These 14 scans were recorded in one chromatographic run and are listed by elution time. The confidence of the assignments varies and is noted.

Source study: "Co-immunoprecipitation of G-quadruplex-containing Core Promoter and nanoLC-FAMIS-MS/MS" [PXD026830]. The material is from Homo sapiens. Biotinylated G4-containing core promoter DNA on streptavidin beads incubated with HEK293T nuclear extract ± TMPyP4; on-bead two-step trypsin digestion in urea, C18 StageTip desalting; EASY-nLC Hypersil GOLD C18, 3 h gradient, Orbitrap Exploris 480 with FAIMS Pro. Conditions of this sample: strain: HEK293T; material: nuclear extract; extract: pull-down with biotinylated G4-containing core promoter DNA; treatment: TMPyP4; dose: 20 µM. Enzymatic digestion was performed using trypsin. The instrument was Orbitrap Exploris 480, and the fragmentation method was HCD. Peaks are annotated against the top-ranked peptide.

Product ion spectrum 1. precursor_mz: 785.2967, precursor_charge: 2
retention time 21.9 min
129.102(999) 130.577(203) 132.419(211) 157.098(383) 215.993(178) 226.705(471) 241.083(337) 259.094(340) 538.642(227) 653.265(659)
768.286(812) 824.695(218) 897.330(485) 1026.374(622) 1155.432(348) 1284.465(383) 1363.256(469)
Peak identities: 653.27 [y5], 768.29 [y6 +D], 897.33 [y7 +E], 1026.37 [y8 +E], 1155.43 [y9 +E], 1284.47 [y10 +E], 157.10 [b2 +GV], 129.10 [a2], 241.08 [internal-EE-H2O], 259.09 [internal-EE]
Peptide call: GVEEEEEDGEM(diox)RE, 85% / anything else, 15%
Formula: C59H92N16O32S | Explained intensity: 73% | Bond coverage: 7 of 12 | Order taken from the database: G1-V2, G9-E13

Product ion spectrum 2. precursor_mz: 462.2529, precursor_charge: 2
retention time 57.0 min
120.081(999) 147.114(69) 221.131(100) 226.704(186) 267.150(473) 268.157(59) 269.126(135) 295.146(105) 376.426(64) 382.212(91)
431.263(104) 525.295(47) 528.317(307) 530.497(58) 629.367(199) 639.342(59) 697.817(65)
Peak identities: 147.11 [y1 +K], 431.26 [y4 +GNL], 528.32 [y5 +P], 629.37 [y6 +T], 295.15 [b2 +FF], 267.15 [a2], 269.13 [internal-PGN], 382.21 [internal-PGNL], 120.08 [imm F]
Peptide call: FFTPGNLK, 98%
Formula: C45H66N10O11 | Explained intensity: 80% | Bond coverage: 4 of 7 | Order taken from the database: G5-L7

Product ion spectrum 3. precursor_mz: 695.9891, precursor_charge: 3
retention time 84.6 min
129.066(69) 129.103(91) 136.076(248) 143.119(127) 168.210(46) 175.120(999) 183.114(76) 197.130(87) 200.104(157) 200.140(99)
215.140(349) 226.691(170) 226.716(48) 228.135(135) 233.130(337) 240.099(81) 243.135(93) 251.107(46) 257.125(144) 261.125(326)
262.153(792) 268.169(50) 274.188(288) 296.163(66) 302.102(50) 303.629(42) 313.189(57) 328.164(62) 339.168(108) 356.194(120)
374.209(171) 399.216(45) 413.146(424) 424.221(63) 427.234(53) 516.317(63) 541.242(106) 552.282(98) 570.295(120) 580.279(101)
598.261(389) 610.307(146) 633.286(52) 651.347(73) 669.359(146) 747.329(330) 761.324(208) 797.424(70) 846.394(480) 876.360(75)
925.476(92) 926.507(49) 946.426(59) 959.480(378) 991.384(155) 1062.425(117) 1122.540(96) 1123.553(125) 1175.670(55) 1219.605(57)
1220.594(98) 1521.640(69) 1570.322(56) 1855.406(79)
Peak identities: 175.12 [y1 +R], 262.15 [y2 +S], 413.15 [y3 +C(triox)], 541.24 [y4 +K], 598.26 [y5 +G], 761.32 [y6 +Y], 876.36 [y7 +D], 991.38 [y8 +D], 1062.43 [y9 +A], 243.14 [b2 +EL], 570.30 [b5 +AQQ], 669.36 [b6 +V], 797.42 [b7 +Q], 925.48 [b8 +Q], 296.16 [b3-H2O], 424.22 [b4-H2O], 552.28 [b5-H2O], 651.35 [b6-H2O], 215.14 [a2], 200.10 [internal-AQ], 200.14 [internal-QV-CO], 228.14 [internal-QV], 257.13 [internal-QQ], 302.10 [internal-ADD], 313.19 [internal-LAQ], 328.16 [internal-AQQ], 356.19 [internal-QQV], 427.23 [internal-AQQV], 136.08 [imm Y]
Peptide call: ELAQQVQQVADDYGKC(triox)SR, 85% / anything else, 15%
Formula: C84H136N26O34S | Explained intensity: 55% | Bond coverage: 14 of 17 | Order taken from the database: E1-L2, A3-Q5

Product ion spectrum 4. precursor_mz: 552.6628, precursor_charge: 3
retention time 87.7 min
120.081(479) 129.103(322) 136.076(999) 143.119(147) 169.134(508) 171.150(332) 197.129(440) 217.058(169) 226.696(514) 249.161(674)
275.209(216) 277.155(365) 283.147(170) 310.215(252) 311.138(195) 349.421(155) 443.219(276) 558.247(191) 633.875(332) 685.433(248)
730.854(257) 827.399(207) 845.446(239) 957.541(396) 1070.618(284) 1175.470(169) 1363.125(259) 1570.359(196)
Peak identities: 275.21 [y2 +KK], 685.43 [y6], 957.54 [y9 +GQS], 1070.62 [y10 +I], 633.88 [y12 2+ +PV], 277.16 [b2 +IY], 129.10 [y1-H2O], 249.16 [a2], 310.22 [internal-LPV], 136.08 [imm Y]
Peptide call: IYLPVIGQSPVVDKK, 90%
Formula: C78H130N18O21 | Explained intensity: 45% | Bond coverage: 6 of 14 | Order taken from the database: I1-Y2, P4-V5, G7-S9, P10-D13

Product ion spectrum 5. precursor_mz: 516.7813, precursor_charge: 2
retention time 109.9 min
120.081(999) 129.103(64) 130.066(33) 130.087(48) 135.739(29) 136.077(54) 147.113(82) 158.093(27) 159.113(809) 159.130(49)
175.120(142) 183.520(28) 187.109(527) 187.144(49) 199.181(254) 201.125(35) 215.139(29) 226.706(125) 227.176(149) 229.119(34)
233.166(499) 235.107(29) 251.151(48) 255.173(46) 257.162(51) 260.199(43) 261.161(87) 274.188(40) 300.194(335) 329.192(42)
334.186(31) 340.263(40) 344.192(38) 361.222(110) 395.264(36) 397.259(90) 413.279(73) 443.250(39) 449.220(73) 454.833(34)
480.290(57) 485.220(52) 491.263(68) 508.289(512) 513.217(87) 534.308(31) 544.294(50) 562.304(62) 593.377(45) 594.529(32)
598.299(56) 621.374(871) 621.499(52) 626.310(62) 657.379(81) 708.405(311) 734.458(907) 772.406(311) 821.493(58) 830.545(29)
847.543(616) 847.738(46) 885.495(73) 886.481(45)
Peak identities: 147.11 [y1 +K], 260.20 [y2 +L], 397.26 [y3 +H], 544.29 [y4 +M(ox)], 657.38 [y5 +L], 329.19 [y5 2+], 772.41 [y6 +D], 885.50 [y7 +L], 443.25 [y7 2+], 261.16 [b2 +FL], 129.10 [y1-H2O], 130.09 [y1-NH3], 593.38 [y5-CH4SO], 708.41 [y6-CH4SO], 821.49 [y7-CH4SO], 233.17 [a2], 513.22 [internal-DLM(ox)H], 120.08 [imm F]
Peptide call: FLDLM(ox)HLK, 98%
Formula: C48H77N11O12S | Explained intensity: 30% | Bond coverage: 7 of 7 | Order taken from the database: none

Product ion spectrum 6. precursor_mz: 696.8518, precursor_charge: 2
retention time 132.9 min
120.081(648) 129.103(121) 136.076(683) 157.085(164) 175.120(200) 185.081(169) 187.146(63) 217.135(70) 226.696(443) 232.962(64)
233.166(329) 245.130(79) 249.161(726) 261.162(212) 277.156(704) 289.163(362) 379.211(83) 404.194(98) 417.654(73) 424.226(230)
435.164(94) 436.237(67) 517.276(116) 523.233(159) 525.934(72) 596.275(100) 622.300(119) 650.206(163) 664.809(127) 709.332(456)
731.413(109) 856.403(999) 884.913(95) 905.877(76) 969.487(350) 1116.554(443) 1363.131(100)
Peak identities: 175.12 [y1 +R], 523.23 [y4 +ANM(diox)], 622.30 [y5 +V], 709.33 [y6 +S], 856.40 [y7 +F], 969.49 [y8 +I], 1116.55 [y9 +F], 277.16 [b2 +YL], 424.23 [b3 +F], 435.16 [y3-NH3], 249.16 [a2], 233.17 [internal-LF-CO], 261.16 [internal-LF], 120.08 [imm F], 136.08 [imm Y]
Peptide call: YLFIFSVANM(diox)R, 85% / anything else, 15%
Formula: C65H97N15O17S | Explained intensity: 69% | Bond coverage: 7 of 10 | Order taken from the database: Y1-L2, A8-M10

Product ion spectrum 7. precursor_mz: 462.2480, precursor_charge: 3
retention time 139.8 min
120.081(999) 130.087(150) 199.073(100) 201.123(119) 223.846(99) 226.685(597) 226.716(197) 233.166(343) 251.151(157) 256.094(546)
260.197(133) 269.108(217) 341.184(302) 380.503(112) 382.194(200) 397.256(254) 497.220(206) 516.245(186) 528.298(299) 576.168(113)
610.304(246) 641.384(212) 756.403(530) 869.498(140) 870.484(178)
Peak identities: 260.20 [y2 +LK], 397.26 [y3 +H], 528.30 [y4 +M], 641.38 [y5 +L], 756.40 [y6 +D], 869.50 [y7 +L], 199.07 [b2 +DT(-h2o)], 256.09 [b3 +G], 516.25 [b5 +IF], 130.09 [y1-NH3], 251.15 [internal-HL], 269.11 [internal-MH], 382.19 [internal-LMH], 497.22 [internal-DLMH], 120.08 [imm F]
Peptide call: DT(-h2o)GIFLDLMHLK, 50% / D(-h2o)TGIFLDLMHLK, 35%

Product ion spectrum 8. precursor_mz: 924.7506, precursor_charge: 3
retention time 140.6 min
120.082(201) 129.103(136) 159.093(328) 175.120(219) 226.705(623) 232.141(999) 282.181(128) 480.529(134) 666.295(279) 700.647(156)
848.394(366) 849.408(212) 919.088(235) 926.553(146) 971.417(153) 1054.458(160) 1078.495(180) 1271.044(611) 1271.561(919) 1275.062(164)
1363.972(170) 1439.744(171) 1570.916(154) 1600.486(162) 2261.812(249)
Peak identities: 175.12 [y1 +R], 232.14 [y2 +G], 666.30 [b6], 848.39 [b15 2+], 1271.04 [b22 2+], 129.10 [a2], 919.09 [parent-NH3 3+], 120.08 [imm F], 159.09 [imm W]
Peptide call: VGWSVDFSRPQLGEDEFSYGFDGR with a sodium ion in place of a proton (+21.982 Da) (unlocalised), 40% / HAIHSSDSTSSSSSEDEQHFERRR, 5% / anything else, 55%

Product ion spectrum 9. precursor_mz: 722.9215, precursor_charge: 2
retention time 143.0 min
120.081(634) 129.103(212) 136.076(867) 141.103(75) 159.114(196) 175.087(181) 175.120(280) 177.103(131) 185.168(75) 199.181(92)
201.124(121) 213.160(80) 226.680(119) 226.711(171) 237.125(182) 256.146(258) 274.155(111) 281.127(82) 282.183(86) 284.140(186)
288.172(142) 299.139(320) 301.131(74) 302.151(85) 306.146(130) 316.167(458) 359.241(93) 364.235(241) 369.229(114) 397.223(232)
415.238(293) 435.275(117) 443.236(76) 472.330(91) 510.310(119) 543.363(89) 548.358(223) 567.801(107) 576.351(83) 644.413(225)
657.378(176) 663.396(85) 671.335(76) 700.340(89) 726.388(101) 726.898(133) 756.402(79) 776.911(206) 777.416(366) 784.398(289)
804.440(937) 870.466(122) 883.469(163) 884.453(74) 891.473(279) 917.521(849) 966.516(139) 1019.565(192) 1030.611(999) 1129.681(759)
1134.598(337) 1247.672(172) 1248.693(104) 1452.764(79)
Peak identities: 175.12 [y1 +R], 359.24 [y3 +LA], 472.33 [y4 +L], 543.36 [y5 +A], 644.41 [y6 +T], 804.44 [y7 +C(cam)], 917.52 [y8 +I], 1030.61 [y9 +L], 1129.68 [y10 +V], 316.17 [b2 +IW(ox)], 415.24 [b3 +V], 657.38 [y11-H2O 2+], 397.22 [b3-H2O], 510.31 [b4-H2O], 288.17 [a2], 185.17 [internal-VL-CO], 213.16 [internal-VL], 274.16 [internal-W(ox)V-CO], 302.15 [internal-W(ox)V]
Peptide call: IW(ox)VLIC(cam)TALLAR, 75% / anything else, 25%

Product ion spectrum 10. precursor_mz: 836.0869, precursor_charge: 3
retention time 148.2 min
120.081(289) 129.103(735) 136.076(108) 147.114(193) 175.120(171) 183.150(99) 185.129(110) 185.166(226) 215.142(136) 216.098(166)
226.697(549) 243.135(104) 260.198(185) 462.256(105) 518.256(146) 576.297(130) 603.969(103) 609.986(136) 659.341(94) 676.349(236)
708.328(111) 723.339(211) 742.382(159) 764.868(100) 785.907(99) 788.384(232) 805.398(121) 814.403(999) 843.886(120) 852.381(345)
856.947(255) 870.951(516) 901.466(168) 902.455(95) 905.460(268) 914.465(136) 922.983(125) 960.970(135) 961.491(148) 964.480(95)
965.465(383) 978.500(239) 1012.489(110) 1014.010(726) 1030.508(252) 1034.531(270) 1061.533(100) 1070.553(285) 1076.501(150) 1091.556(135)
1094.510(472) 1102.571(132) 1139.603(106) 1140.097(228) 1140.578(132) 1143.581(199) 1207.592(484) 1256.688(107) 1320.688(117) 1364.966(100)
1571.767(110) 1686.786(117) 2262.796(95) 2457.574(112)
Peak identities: 175.12 [y1 +R], 902.46 [y7], 1102.57 [y9 +TV], 960.97 [y16 2+], 1034.53 [y17 2+ +F], 1139.60 [y19 2+ +PL], 1140.58 [b10], 120.08 [imm F], 1140.10 [y19 2+ 13C]
Peptide call: NNPLFVNLNNELTVEEQVEIR plus a sodium ion in place of a proton (+21.982 Da), site not determined, 40% / anything else, 60%

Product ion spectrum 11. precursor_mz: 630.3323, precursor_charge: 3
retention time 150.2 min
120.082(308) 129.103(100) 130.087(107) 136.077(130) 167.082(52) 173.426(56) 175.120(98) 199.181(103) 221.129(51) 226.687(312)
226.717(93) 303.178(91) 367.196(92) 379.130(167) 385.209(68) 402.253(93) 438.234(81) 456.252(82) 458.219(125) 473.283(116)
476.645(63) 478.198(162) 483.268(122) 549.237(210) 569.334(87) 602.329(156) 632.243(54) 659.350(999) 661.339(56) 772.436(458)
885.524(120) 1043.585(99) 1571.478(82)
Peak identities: 175.12 [y1 +R], 303.18 [y3 +GA], 402.25 [y4 +V], 473.28 [y5 +A], 602.33 [y6 +E], 659.35 [y7 +G], 772.44 [y8 +I], 885.52 [y9 +L], 1043.59 [y11 +SA], 379.13 [b3 +M(diox)SQ], 478.20 [b4 +V], 549.24 [b5 +A], 456.25 [y5-NH3], 385.21 [internal-PSLS], 569.33 [internal-PSLSAL]
Peptide call: M(diox)SQVAPSLSALIGEAVGAR, 85% / anything else, 15%
Formula: C79H137N23O28S | Explained intensity: 60% | Bond coverage: 12 of 18 | Order taken from the database: M1-Q3, P6-L8, S9-A10, G17-A18

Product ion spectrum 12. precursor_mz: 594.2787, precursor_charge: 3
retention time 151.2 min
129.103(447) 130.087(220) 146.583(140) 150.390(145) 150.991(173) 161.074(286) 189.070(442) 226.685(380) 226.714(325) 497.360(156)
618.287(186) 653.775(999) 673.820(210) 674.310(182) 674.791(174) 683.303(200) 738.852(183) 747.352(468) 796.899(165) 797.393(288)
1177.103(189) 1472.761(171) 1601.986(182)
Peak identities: 673.82 [y12 2+], 747.35 [y13 2+ +F], 796.90 [y14 2+ +V], 189.07 [b2 +GM], 129.10 [y1-H2O], 130.09 [y1-NH3], 738.85 [y13-NH3 2+], 161.07 [a2], 797.39 [y14 2+ 13C]
Peptide call: GMVFSINLGFSDLTNK plus a calcium ion in place of two protons (+37.947 Da), site not determined, 40% / anything else, 60%

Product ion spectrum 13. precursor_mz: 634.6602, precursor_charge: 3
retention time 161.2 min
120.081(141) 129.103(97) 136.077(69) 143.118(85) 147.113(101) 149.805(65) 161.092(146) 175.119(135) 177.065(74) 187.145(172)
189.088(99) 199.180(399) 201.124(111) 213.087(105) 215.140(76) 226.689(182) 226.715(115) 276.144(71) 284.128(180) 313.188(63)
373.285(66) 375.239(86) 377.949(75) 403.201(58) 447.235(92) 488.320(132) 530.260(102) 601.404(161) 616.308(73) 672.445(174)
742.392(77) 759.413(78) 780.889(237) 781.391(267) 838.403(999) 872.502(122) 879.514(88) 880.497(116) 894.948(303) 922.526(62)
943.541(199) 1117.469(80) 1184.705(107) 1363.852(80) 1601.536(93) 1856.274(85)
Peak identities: 175.12 [y1 +R], 375.24 [y3 +SL], 488.32 [y4 +L], 601.40 [y5 +L], 672.45 [y6 +A], 780.89 [y13 2+], 838.40 [y14 2+ +D], 894.95 [y15 2+ +I], 199.18 [a2], 201.12 [internal-LS], 136.08 [imm Y], 781.39 [y13 2+ 13C]
Peptide call: IIDYSQMDELALLSLR + a sodium ion in place of a proton (+21.982 Da) (site open), 90%

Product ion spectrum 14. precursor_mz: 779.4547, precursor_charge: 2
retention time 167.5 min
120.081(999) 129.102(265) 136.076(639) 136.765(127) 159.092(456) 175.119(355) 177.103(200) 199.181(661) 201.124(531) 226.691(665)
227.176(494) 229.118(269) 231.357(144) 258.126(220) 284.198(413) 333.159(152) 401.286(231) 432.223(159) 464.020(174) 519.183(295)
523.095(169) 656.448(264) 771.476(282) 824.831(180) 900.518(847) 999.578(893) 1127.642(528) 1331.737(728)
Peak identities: 175.12 [y1 +R], 401.29 [y3 +LI], 656.45 [y6 +ALA], 771.48 [y7 +D], 900.52 [y8 +E], 999.58 [y9 +V], 1127.64 [y10 +Q], 1331.74 [y12 +GF], 227.18 [b2 +IL], 284.20 [b3 +G], 199.18 [a2], 201.12 [internal-VE-CO], 229.12 [internal-VE], 333.16 [internal-GFQ], 432.22 [internal-GFQV], 120.08 [imm F]
Peptide call: ILGFQVEDALALIR, 99%
Formula: C72H120N18O20 | Explained intensity: 69% | Bond coverage: 9 of 13 | Order taken from the database: A9-A11